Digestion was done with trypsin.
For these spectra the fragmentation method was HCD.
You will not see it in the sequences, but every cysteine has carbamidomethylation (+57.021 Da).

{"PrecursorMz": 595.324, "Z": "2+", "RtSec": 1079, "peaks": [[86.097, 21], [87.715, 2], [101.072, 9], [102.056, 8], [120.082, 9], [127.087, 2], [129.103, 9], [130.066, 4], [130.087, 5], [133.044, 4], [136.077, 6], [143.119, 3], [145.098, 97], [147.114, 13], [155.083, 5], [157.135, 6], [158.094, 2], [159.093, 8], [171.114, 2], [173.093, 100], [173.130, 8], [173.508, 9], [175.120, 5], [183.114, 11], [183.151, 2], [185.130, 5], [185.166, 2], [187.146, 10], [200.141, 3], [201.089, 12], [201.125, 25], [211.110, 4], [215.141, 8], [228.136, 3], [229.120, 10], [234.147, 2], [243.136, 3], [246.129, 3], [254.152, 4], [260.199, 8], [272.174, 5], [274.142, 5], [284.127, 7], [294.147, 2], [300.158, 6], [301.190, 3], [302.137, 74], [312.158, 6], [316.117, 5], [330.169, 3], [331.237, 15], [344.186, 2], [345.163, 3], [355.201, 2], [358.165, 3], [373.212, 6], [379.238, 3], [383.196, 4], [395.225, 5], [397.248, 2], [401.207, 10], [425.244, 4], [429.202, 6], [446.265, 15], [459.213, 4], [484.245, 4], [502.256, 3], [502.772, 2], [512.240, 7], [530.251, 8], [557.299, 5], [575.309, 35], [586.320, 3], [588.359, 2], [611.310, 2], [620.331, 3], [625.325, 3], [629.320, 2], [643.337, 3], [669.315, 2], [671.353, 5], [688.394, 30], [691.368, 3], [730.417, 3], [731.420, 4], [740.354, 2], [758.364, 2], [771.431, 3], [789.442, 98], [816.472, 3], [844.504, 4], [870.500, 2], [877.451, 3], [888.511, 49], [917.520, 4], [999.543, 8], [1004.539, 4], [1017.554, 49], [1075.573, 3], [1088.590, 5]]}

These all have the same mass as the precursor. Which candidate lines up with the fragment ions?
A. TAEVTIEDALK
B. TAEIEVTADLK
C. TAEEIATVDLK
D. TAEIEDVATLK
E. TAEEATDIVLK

A

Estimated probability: 99%
Peak identities: 147.114 -> y1 +K | 260.199 -> y2 +L | 331.237 -> y3 +A | 446.265 -> y4 +D | 575.309 -> y5 +E | 688.394 -> y6 +I | 789.442 -> y7 +T | 395.225 -> y7++ | 888.511 -> y8 +V | 1017.554 -> y9 +E | 1088.590 -> y10 +A | 173.093 -> b2 +TA | 302.137 -> b3 +E | 401.207 -> b4 +V | 502.256 -> b5 +T | 129.103 -> y1-H2O | 130.087 -> y1-NH3 | 557.299 -> y5-H2O | 771.431 -> y7-H2O | 870.500 -> y8-H2O | 999.543 -> y9-H2O | 155.083 -> b2-H2O | 284.127 -> b3-H2O | 383.196 -> b4-H2O | 484.245 -> b5-H2O | 145.098 -> a2 | 274.142 -> a3 | 373.212 -> a4 | 586.320 -> prec-H2O++ | 157.135 -> int AL-CO | 173.130 -> int VT-CO | 183.114 -> int VT-H2O | 185.130 -> int AL | 187.146 -> int TI-CO | 201.089 -> int AE | 201.125 -> int VT | 211.110 -> int EV-H2O | 215.141 -> int TI | 229.120 -> int EV | 243.136 -> int IE | 300.158 -> int AEV | 312.158 -> int EVT-H2O | 316.117 -> int EDA | 330.169 -> int EVT | 344.186 -> int TIE | 358.165 -> int IED | 429.202 -> int IEDA | 459.213 -> int TIED | 86.097 -> L/I immonium | 102.056 -> E immonium